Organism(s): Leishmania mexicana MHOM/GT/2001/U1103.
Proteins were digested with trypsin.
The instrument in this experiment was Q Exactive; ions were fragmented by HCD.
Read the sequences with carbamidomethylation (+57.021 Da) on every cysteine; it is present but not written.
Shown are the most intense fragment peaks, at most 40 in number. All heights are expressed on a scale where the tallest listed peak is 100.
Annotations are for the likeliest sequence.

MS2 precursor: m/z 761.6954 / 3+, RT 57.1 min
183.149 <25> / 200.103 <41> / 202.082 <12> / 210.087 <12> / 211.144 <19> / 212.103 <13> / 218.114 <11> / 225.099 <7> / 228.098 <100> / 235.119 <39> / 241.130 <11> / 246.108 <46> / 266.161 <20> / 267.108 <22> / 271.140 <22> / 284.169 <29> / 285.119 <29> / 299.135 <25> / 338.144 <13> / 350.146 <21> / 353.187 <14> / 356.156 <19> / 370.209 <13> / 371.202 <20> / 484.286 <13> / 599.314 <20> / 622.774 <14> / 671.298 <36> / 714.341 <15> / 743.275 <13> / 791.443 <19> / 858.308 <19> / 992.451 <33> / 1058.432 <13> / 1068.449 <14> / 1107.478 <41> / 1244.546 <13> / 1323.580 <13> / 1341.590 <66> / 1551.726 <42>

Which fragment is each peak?
int IP-CO 183.149; int IP 211.144; a3 218.114; int SH 225.099; b3-H2O 228.098; int PH 235.119; b3 246.108; y2-H2O 266.161; y2 284.169; b4-H2O 299.135; int PHD 350.146; b5-H2O 356.156; y3 371.202; y4 484.286; y5 599.314; y10++ 622.774; y11++ 671.298; y6 714.341; y8 992.451; y9 1107.478; y10 1244.546; y11-H2O 1323.580; y11 1341.590; y13 1551.726

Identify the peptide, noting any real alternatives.
SGTAGGTSIPLPHDFMDDLSHK
Estimated confidence: near certain, 99%
Lower-ranked matches: none close

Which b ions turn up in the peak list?
b3.

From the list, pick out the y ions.
y2, y3, y4, y5, y6, y8, y9, y10, y11 and y13.

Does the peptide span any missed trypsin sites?
No site was missed.

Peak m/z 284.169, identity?
The ion y2 accounts for m/z 284.169: the last 2 residues (HK), charge 1+.